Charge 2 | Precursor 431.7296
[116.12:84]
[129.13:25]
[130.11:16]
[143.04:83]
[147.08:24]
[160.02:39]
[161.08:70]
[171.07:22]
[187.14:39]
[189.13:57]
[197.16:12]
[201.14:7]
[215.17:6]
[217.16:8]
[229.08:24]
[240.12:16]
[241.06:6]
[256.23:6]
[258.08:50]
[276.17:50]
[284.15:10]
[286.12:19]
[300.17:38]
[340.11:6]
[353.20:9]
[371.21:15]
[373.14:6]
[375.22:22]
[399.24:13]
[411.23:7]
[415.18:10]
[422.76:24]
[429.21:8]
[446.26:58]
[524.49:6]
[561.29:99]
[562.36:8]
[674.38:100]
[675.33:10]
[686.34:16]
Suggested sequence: STLDAVEK - very strong
PTMs: none
Matched intensity: 53%
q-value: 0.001
Matched peaks:
- 129.13: y1-H2O
- 147.08: y1
- 161.08: a2
- 171.07: b2-H2O
- 189.13: b2
- 276.17: y2
- 284.15: b3-H2O
- 375.22: y3
- 399.24: b4-H2O
- 422.76: prec-H2O(2+)
- 429.21: y4-NH3
- 446.26: y4
- 561.29: y5
- 562.36: y5 13C
- 674.38: y6
- 675.33: y6 13C

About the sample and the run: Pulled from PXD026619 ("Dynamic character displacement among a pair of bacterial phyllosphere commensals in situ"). Species listed for the study: Rhizobium sp. Leaf68 and Sphingomonas sp. Leaf257. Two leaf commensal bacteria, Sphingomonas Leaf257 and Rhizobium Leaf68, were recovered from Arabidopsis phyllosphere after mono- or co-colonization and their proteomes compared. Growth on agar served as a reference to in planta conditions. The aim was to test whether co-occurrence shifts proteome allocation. Cleavage enzyme: trypsin. How were the spectra acquired? On Orbitrap Fusion, using HCD. Fragment tolerance: 0.5 m/z.